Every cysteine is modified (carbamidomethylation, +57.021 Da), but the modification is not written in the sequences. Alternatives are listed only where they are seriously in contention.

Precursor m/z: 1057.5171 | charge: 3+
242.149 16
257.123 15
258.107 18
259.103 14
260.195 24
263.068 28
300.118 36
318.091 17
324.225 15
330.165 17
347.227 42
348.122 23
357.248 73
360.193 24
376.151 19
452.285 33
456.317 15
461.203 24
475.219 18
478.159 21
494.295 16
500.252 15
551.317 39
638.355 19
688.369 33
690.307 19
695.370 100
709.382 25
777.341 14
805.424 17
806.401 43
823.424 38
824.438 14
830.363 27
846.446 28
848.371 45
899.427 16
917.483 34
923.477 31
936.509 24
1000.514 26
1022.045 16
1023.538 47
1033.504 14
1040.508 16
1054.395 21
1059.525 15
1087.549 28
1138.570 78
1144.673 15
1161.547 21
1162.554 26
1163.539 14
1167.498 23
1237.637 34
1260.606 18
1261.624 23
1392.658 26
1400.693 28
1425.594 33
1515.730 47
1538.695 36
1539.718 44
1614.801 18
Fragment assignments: y2 = 260.195 | y3 = 347.227 | y4 = 494.295 | y5 = 551.317 | y6 = 638.355 | y7 = 695.370 | y8 = 823.424 | y9 = 936.509 | y10 = 1023.538 | y11 = 1138.570 | y12 = 1237.637 | y13 = 1400.693 | y14 = 1515.730 | y15 = 1614.801 | b3 = 360.193 | b4 = 475.219 | b6 = 690.307 | b7 = 777.341 | b8 = 848.371 | y8-H2O = 805.424 | y8-NH3 = 806.401 | y17-NH3^2 = 899.427 | b8-H2O = 830.363 | b10-H2O = 1040.508 | b15-NH3 = 1539.718 | internal LQ = 242.149 | internal QGA = 257.123 | internal GAE = 258.107 | internal M(ox)D = 263.068 | internal PLL = 324.225 | internal IM(ox)D = 376.151 | internal PLLQ = 452.285 | internal M(ox)DSQ = 478.159
Match: VIM(ox)DSQSAPLLQGAEVDYVDSLQGSGFSIK - 99%
Precursor mass error: -6.1 ppm | Intensity explained: 57% | Bond coverage: 19 of 29 | Residues whose order the peaks leave open: V1-M3, S5-Q6, P9-E15, I29-K30

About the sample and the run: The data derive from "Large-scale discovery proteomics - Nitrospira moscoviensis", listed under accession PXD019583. Organism of origin: Nitrospira moscoviensis. Conditions of this sample: run type: fraction series; strain: M-1; genome: NZ_CP011801.1; material: cells; medium: NOB mineral salts medium with nitrite; setting: membrane bioreactor, steady state; extract: soluble protein fraction, high pH reversed-phase fractionated; fraction: high pH fraction 6. Proteolytic enzyme: trypsin. Which instrument? Q Exactive.